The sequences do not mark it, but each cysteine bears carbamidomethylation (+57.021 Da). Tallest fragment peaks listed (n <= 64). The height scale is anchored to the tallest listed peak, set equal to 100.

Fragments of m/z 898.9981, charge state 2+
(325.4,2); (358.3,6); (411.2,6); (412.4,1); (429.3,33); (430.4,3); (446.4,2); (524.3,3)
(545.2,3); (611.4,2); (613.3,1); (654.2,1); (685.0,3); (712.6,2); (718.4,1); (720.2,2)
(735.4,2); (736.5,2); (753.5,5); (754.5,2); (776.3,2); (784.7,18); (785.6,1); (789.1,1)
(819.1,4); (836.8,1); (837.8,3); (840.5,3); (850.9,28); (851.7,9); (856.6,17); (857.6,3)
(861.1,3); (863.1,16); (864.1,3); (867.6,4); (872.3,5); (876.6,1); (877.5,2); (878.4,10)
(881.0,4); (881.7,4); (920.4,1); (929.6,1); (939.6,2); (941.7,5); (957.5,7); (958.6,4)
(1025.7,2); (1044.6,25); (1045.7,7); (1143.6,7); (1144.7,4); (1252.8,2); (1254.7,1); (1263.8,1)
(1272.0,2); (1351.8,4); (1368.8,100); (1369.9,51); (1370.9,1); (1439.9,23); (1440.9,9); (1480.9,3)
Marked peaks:
mz,ion
545.2,y5
856.6,y8
957.5,y9
1044.6,y10
1143.6,y11
1368.8,y13
685.0,y13++
1439.9,y14
784.7,y15++
358.3,b3
429.3,b4
753.5,b7
840.5,b8
941.7,b9
1480.9,b14
939.6,y9-H2O
411.2,b4-H2O
430.4,b4 isotope
754.5,b7 isotope
857.6,y8 isotope
958.6,y9 isotope
1045.7,y10 isotope
1144.7,y11 isotope
1369.9,y13 isotope
1440.9,y14 isotope
Best match: TQKAPQVSTPTLVEAAR
Reliability: 99%
Runners-up: none
Mods: none
Mass error: +1.4 ppm
Species: Mus musculus
Neutral mass: 1795.982 Da
Specificity: one end was not made by the enzyme
Order not fixed by the main ion series: T1-Q2, P5-Q6, P10-L12, V13-E14, A15-R17

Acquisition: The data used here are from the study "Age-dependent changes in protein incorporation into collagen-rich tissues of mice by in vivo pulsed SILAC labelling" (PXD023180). Organism of origin: Mus musculus. Protein cleavage by trypsin. Method used for fragmentation: CID. Fragment masses are of low resolution, good to about 0.5 m/z.